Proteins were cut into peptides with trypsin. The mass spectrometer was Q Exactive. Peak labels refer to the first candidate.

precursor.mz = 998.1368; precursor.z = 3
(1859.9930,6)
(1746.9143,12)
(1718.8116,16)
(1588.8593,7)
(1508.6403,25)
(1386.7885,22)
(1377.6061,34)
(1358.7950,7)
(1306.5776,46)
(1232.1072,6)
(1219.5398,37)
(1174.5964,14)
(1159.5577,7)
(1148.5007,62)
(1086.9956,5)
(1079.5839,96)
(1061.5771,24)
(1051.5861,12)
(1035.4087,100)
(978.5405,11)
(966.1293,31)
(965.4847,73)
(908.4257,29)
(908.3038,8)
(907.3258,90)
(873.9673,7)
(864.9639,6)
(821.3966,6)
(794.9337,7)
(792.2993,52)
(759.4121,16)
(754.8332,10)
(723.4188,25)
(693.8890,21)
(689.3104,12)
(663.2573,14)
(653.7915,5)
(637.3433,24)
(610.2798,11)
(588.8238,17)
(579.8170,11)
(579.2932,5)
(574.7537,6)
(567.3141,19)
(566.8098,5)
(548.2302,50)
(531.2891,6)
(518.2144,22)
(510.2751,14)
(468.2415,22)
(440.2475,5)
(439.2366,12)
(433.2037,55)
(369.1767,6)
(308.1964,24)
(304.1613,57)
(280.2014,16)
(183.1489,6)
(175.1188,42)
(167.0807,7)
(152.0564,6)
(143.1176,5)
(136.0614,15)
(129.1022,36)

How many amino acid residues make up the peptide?
Length: 27 residues.

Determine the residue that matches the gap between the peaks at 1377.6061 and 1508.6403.
A difference of 131.0342 is observed; it matches methionine (M), residue mass 131.0405.

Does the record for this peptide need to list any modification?
Yes, it carries phosphorylation on S3.

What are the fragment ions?
143.1176 is a2+; 175.1188 is y1+; 304.1613 is y2+; 308.1964 is internal-PPI; 369.1767 is b4-H3PO4+; 433.2037 is y3+; 439.2366 is internal-PPIM; 468.2415 is b5-H3PO4+; 510.2751 is internal-PPIMA; 518.2144 is y8++; 548.2302 is y4+; 567.3141 is b6-H3PO4+; 574.7537 is y9++; 588.8238 is b12-H3PO4++; 610.2798 is y10++; 637.3433 is b13-H3PO4++; 653.7915 is y11++; 663.2573 is y5+; 689.3104 is y12++; 693.8890 is b14-H3PO4++; 723.4188 is b7-H3PO4+; 754.8332 is y13++; 759.4121 is b15-H3PO4++; 792.2993 is y6+; 794.9337 is b16-H3PO4++; 821.3966 is b7+; 873.9673 is b18-H3PO4++; 907.3258 is y7+; 908.4257 is y16++; 965.4847 is parent-H3PO4+++; 978.5405 is b10-H3PO4+; 1035.4087 is y8+; 1079.5839 is b11-H3PO4+; 1148.5007 is y9+; 1159.5577 is b11-H2O+; 1219.5398 is y10+; 1306.5776 is y11+; 1377.6061 is y12+; 1386.7885 is b14-H3PO4+; 1508.6403 is y13+; 1588.8593 is b16-H3PO4+; 1746.9143 is b18-H3PO4+; 1859.9930 is b19-H3PO4+

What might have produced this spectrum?
1. AVS[Phospho]EVVRPASTPPIMASAIKDEDDEER	0.99

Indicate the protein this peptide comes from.
SRC kinase signaling inhibitor 1 (Srcin1, Q9QWI6), residues 1125 to 1151.

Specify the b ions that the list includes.
b7.

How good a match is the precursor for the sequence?
We calculate m/z 998.1372, so the error is -0.4 ppm.

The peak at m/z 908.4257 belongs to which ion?
m/z 908.4257 is labelled y16++, which refers to the last 16 residues (PPIMASAIKDEDDEER), charge 2+.